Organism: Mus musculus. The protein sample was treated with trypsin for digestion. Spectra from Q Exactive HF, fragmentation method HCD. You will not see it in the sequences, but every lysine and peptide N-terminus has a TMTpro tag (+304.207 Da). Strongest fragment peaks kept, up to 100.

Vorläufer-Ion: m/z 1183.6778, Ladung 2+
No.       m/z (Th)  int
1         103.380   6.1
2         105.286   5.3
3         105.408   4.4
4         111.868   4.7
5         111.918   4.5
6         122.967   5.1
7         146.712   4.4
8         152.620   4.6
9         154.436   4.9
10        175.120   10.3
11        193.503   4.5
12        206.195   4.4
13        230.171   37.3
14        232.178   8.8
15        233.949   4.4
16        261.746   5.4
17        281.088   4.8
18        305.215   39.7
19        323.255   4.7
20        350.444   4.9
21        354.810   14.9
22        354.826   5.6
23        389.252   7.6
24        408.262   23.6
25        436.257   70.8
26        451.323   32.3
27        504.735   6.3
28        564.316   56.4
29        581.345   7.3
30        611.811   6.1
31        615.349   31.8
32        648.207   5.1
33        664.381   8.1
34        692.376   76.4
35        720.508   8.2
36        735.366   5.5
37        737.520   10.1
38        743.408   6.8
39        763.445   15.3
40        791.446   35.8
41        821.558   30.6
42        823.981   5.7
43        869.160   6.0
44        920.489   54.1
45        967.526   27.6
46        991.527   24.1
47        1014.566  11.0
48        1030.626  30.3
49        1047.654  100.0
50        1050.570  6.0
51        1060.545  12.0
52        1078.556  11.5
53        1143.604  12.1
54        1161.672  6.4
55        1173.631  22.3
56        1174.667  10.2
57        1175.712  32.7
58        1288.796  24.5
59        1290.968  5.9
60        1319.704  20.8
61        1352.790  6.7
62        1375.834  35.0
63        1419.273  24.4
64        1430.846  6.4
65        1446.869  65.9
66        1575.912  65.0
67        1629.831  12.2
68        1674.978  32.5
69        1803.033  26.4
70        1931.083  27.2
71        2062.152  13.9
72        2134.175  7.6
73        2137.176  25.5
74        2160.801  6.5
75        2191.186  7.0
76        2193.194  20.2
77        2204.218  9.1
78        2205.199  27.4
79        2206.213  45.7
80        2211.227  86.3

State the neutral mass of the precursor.
Using (m/z − 1.00728) × 2, the mass is 2365.341 Da.

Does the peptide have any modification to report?
None.

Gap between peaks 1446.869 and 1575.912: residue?
Gap 129.043: glutamate (E), residue mass 129.043.

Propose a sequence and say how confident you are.
MQQVEASLQPETLRK - 0.99

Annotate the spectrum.
305.215: intact tag | 408.262: a1 | 436.257: b1 | 451.323: y1 | 564.316: b2 | 664.381: a3 | 692.376: b3 | 720.508: y3 | 763.445: a4 | 791.446: b4 | 821.558: y4 | 920.489: b5 | 991.527: b6 | 1030.626: y6-NH3 | 1047.654: y6 | 1050.570: a7 | 1060.545: b7-H2O | 1078.556: b7 | 1173.631: b8-H2O | 1174.667: parent-H2O²⁺ | 1175.712: y7 | 1288.796: y8 | 1319.704: b9 | 1375.834: y9 | 1446.869: y10 | 1575.912: y11 | 1629.831: b12-NH3 | 1674.978: y12 | 1803.033: y13 | 1931.083: y14